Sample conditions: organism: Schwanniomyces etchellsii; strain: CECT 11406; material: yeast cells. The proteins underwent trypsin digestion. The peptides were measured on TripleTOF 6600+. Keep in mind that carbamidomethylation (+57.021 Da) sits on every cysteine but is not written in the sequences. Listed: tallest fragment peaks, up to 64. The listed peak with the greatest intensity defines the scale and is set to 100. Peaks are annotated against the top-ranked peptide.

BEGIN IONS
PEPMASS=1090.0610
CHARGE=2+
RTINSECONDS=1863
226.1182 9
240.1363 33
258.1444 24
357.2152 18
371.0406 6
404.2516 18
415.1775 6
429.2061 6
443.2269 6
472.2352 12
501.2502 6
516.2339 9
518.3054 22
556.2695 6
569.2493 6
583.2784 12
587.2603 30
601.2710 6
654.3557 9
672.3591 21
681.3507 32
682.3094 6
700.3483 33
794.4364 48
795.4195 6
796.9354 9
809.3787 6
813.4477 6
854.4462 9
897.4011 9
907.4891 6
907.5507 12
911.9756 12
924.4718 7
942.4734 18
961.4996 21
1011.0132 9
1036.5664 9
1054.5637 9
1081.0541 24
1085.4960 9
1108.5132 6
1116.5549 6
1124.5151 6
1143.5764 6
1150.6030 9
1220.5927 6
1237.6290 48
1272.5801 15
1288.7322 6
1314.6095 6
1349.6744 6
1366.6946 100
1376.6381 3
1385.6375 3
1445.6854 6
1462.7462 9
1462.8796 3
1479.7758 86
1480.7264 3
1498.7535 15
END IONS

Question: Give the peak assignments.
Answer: 404.2516 = y3 +KEK, 681.3507 = y5 +YN, 794.4364 = y6 +L, 1036.5664 = y8 +EI, 1150.6030 = y9 +N, 1237.6290 = y10 +S, 1366.6946 = y11 +E, 1479.7758 = y12 +I, 796.9354 = y13++ +I, 854.4462 = y14++ +D, 961.4996 = y16++ +VD, 1011.0132 = y17++ +V, 258.1444 = b3 +ASV, 357.2152 = b4 +V, 472.2352 = b5 +D, 587.2603 = b6 +D, 700.3483 = b7 +I, 813.4477 = b8 +I, 942.4734 = b9 +E, 1272.5801 = b12 +SNE, 1498.7535 = b14 +IL, 1220.5927 = y10-NH3, 1349.6744 = y11-NH3, 1462.7462 = y12-NH3, 240.1363 = b3-H2O, 569.2493 = b6-H2O, 795.4195 = b8-H2O, 924.4718 = b9-H2O, 1480.7264 = b14-H2O, 1081.0541 = p-H2O++

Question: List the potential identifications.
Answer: ASVVDDIIESNEILYNKEK
How sure: secure, 99%
Competing matches: none close

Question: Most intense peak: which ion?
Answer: m/z: 1366.6946 | Ion: y11 | Description: the last 11 residues (ESNEILYNKEK), charge 1+

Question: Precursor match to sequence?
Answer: Error +0.9 ppm vs. calculated m/z 1090.0601.

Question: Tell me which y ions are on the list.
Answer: y3, y5, y6, y8, y9, y10, y11, y12, y13, y14, y16 and y17.